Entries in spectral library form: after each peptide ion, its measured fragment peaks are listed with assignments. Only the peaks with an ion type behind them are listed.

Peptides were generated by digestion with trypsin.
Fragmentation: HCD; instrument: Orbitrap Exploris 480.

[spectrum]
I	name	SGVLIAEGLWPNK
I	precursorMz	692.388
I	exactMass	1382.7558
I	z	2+
m/z, relative abundance, label
129.102, 0.172, y1-H2O
147.113, 0.137, y1
185.165, 0.471, internal VL-CO
199.180, 0.158, internal LI-CO
212.103, 0.100, internal PN
213.159, 0.274, internal VL
227.175, 0.075, internal LI
244.129, 0.933, b3
261.157, 0.112, y2
329.218, 0.130, a4
341.180, 0.091, y3-NH3
357.213, 0.529, b4
358.208, 1.000, y3
442.305, 0.070, a5
470.297, 0.133, b5
544.288, 0.250, y4
714.393, 0.271, y6
840.486, 0.081, b9
843.434, 0.277, y7
914.472, 0.965, y8
1026.560, 0.082, b10
1027.556, 0.564, y9
1140.639, 0.243, y10
Estimated confidence: very strong

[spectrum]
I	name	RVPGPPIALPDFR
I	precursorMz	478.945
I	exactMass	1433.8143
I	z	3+
m/z, relative abundance, label
120.081, 0.452, b2-NH3++
157.134, 0.041, internal IA-CO
175.119, 0.171, y1
185.129, 0.061, internal IA
197.129, 0.039, internal VP
213.088, 0.061, internal PD
254.156, 0.282, b5++
256.176, 0.041, b2
267.636, 0.111, y4++
302.682, 0.251, b6++
322.187, 0.733, y2
359.229, 0.057, b7++
410.251, 1.000, b4
437.214, 0.065, y3
507.305, 0.079, b5
517.234, 0.046, y4-NH3
534.267, 0.492, y4
647.355, 0.123, y5
689.444, 0.063, a7
717.443, 0.160, b7
718.387, 0.434, y6
760.487, 0.067, a8
788.476, 0.351, b8
831.472, 0.092, y7
901.566, 0.039, b9
928.526, 0.204, y8
Estimated confidence: very strong

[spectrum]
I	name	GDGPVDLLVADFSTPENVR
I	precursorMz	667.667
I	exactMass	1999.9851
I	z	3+
m/z, relative abundance, label
120.081, 0.750, immonium F
155.082, 0.048, internal GP
171.113, 0.030, internal VA
173.056, 0.033, b2
175.118, 0.073, y1
185.165, 0.039, internal LV-CO
187.072, 0.043, internal AD
187.107, 0.093, internal VD-CO
199.108, 0.028, internal TP
213.160, 0.039, internal LV
215.103, 0.037, internal VD
217.097, 0.031, internal FS-H2O
227.175, 0.035, internal LL
229.119, 0.047, internal DL
235.107, 0.090, internal FS
254.150, 0.033, internal GPV
286.140, 0.068, internal VAD
307.666, 0.232, y5++
312.156, 0.034, internal PVD
327.130, 0.037, b4
328.187, 0.027, internal VDL
342.203, 0.076, internal DLL
349.185, 0.032, y6-H2O++
358.190, 0.053, y6++
369.176, 0.053, internal DGPV
388.231, 0.056, y3
398.204, 0.032, a5
399.222, 0.035, internal LVAD
426.196, 0.069, b5
441.273, 0.041, internal VDLL
517.274, 0.065, y4
523.214, 0.055, b6-H2O
541.225, 0.047, b6
597.299, 0.043, y5-NH3
614.325, 1.000, y5
636.298, 0.060, b7-H2O
654.310, 0.073, b7
715.373, 0.237, y6
749.383, 0.091, b8-H2O
802.405, 0.331, y7
848.454, 0.058, b9-H2O
866.459, 0.096, b9
937.500, 0.044, b10
949.474, 0.085, y8
1034.506, 0.028, b11-H2O
1052.521, 0.146, b11
1064.498, 0.069, y9
1135.535, 0.067, y10
Estimated confidence: very strong

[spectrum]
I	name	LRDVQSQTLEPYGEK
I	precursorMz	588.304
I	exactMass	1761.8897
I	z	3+
m/z, relative abundance, label
101.071, 0.291, immonium Q
102.055, 0.171, immonium E
129.102, 0.143, y1-H2O
130.086, 0.090, y1-NH3
136.076, 0.081, immonium Y
147.113, 0.290, y1
187.144, 0.100, internal TL-CO
198.087, 0.078, internal QS-H2O
215.139, 0.155, internal TL
216.098, 0.122, internal QS
243.134, 0.086, internal LE
261.124, 0.074, internal PY
297.150, 0.113, y5++
306.676, 0.156, b5++
333.177, 0.187, y3
341.188, 0.075, b6-H2O++
455.741, 0.129, b8-H2O++
464.746, 0.139, b8++
484.288, 0.226, b4
496.241, 0.099, y4
593.293, 1.000, y5
612.346, 0.573, b5
681.368, 0.112, b6-H2O
699.379, 0.244, b6
704.324, 0.272, y6-H2O
722.335, 0.448, y6
827.438, 0.249, b7
835.419, 0.408, y7
910.474, 0.130, b8-H2O
928.483, 0.205, b8
936.467, 0.508, y8
Estimated confidence: very strong

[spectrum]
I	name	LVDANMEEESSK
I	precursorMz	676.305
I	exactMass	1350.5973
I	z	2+
m/z, relative abundance, label
129.102, 0.309, y1-H2O
147.112, 0.188, y1
185.164, 1.000, a2
213.159, 0.328, b2
234.143, 0.228, y2
321.178, 0.108, y3
328.189, 0.132, b3
708.297, 0.163, y6
839.344, 0.461, y7
953.390, 0.242, y8
1024.423, 0.153, y9
1139.457, 0.866, y10
Estimated confidence: very strong